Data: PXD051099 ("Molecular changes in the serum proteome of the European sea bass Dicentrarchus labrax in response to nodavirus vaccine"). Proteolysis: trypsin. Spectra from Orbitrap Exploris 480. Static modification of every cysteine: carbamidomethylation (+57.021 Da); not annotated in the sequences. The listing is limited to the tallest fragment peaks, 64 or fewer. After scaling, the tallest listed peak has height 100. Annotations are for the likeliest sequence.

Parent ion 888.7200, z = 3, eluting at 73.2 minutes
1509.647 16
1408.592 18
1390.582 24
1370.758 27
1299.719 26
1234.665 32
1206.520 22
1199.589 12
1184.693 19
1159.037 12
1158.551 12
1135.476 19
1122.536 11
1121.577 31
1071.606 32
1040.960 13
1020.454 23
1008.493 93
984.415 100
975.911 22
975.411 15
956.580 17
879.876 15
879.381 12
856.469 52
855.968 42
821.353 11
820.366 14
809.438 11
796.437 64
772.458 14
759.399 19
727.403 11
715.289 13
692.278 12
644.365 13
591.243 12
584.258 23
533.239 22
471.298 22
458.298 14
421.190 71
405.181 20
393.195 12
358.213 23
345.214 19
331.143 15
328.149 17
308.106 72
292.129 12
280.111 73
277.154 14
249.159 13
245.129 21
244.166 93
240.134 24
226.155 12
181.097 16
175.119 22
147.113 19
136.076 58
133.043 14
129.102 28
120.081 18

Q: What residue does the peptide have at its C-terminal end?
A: Arginine, symbol R.

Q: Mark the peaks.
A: y1 175.119, y5 692.278, y6 820.366, y8 1020.454, y9 1135.476, y10 1206.520, y16++ 984.415, y17++ 1040.960, b2 308.106, b3 421.190, b4 584.258, y16-H2O++ 975.411, y16-NH3++ 975.911, a1 133.043, a2 280.111, a3 393.195, internal PTE 328.149, Imm-F 120.081, Imm-Y 136.076

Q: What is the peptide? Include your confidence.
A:
- CFIYIPTEM[Oxidation]TWADAEKNCQDR - 0.85
- CFIYIPTEMTW[Oxidation]ADAEKNCQDR - 0.15